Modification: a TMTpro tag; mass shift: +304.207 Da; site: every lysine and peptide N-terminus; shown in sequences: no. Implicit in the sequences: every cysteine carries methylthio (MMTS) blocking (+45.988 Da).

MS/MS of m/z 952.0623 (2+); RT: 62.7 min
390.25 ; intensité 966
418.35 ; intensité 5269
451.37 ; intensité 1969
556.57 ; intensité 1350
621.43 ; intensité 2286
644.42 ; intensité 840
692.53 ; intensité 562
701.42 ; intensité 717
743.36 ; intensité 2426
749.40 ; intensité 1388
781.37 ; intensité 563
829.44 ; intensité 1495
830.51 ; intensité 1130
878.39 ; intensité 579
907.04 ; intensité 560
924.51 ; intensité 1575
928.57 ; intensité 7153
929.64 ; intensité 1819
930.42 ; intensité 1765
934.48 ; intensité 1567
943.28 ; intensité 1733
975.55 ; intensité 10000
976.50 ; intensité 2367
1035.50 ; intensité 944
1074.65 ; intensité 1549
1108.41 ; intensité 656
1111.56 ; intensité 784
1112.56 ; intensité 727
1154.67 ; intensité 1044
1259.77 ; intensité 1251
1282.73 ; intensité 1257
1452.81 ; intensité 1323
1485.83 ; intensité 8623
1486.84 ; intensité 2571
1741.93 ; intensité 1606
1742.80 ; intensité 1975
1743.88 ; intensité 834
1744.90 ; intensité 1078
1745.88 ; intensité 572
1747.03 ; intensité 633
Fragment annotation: 451.37 -> y1 +K, 621.43 -> y3 +GL, 692.53 -> y4 +A, 749.40 -> y5 +G, 878.39 -> y6 +E, 975.55 -> y7 +P, 1074.65 -> y8 +V, 1259.77 -> y10 +GQ, 1485.83 -> y12 +PE, 743.36 -> y12++, 418.35 -> b1 +L, 644.42 -> b3 +PE, 701.42 -> b4 +G, 829.44 -> b5 +Q, 928.57 -> b6 +V, 1154.67 -> b8 +PE, 1282.73 -> b10 +GA, 1452.81 -> b12 +GL, 390.25 -> a1, 943.28 -> prec-H2O++, 929.64 -> b6 iso1, 976.50 -> y7 iso1, 1486.84 -> y12 iso1
Peptide call: LPEGQVPEGAGLK, probability 99%
Chemical formula: C73[13C]14H145N17[15N]4O25
Precursor mass error: +1.5 ppm
Matched intensity: 76%
Bond coverage: 10 of 12
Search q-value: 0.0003
From protein: Protein AHNAK2 (AHNAK2, Q8IVF2)
Species: Homo sapiens

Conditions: The sample under study is from Homo sapiens. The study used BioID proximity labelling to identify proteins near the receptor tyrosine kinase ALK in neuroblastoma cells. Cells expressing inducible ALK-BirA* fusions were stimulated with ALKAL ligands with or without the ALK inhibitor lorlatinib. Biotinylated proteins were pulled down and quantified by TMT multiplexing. Sample conditions: strain: neuroblastoma cell line expressing inducible ALK-BirA*; material: cells; extract: streptavidin pull-down of biotinylated proteins. Proteins were subjected to digestion with trypsin. Acquisition details: instrument Orbitrap Fusion Lumos, fragmentation CID. Expect fragment mass errors of up to 0.5 m/z.